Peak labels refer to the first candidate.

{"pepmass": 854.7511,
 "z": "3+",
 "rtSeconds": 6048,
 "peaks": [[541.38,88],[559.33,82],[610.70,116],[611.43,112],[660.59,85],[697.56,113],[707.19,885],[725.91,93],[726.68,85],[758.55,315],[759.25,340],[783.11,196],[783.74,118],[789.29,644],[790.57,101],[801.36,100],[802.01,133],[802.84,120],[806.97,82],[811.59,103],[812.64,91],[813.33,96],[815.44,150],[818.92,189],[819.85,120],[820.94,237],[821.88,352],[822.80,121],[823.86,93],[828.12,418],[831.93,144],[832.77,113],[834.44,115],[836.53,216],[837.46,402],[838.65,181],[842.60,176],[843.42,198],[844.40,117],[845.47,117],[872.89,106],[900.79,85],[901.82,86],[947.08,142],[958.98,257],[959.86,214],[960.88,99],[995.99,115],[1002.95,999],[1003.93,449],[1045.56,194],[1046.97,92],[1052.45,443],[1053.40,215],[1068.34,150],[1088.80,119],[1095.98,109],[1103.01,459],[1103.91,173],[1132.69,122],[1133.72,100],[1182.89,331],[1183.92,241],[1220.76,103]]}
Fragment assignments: 1002.95 y17(2+), 1103.01 y19(2+), 1052.45 y18(2+), 1182.89 y20(2+), 758.55 y13(2+), 958.98 y16(2+), 1220.76 y10, 801.36 y6-18, 660.59 y11(2+), 559.33 b5
Shortlist:
1) TPC[Carbamidomethyl]TVSC[Propionamide]NIPVVSGKEC[Carbamidomethyl]EEIIR - more likely than not, 70%

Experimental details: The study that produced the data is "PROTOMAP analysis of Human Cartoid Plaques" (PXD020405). The sample was prepared from Homo sapiens. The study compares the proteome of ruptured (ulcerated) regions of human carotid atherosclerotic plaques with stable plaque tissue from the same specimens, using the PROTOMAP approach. Recorded for this sample: material: carotid atherosclerotic plaque tissue; clinical group: carotid atherosclerosis; method: SDS-PAGE in-gel tryptic digest, label-free LC-MS/MS; fraction: gel band 160701145910. The protease here was trypsin. Fragmented by CID. Fragment m/z values are accurate only to about 0.5.